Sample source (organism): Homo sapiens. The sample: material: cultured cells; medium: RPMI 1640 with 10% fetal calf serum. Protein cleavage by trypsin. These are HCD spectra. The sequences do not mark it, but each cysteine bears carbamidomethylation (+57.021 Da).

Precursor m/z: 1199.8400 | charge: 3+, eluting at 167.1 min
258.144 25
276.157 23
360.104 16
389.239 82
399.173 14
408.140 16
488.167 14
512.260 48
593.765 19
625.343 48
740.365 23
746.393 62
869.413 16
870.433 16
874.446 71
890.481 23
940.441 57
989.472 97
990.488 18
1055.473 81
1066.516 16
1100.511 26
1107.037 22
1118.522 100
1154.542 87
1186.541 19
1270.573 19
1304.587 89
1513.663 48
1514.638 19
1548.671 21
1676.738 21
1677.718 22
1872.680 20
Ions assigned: y2 +EK = 276.157 | y3 +L = 389.239 | y6 +EDI = 746.393 | y8 +GA = 874.446 | y9 +D = 989.472 | y10 +E = 1118.522 | y11 +W = 1304.587 | b4 = 399.173 | b5 +I = 512.260 | b6 +L = 625.343 | b7 +D = 740.365 | b8 +E = 869.413 | b9 +A = 940.441 | b10 +D = 1055.473 | b11 +V = 1154.542 | b14 +DDE = 1513.663 | b15 +Y = 1676.738 | y2-H2O = 258.144 | y10-H2O = 1100.511 | DDE internal = 360.104 | DEY internal = 408.140
Best hit: HGGFILDEADVDDEYEDEDQWEDGAEDILEK at M+1 0.85
PTMs: none
Elemental formula: C154H218N36O64
Matched intensity: 81%
Neutral mass: 3596.498 Da (M+1 peak)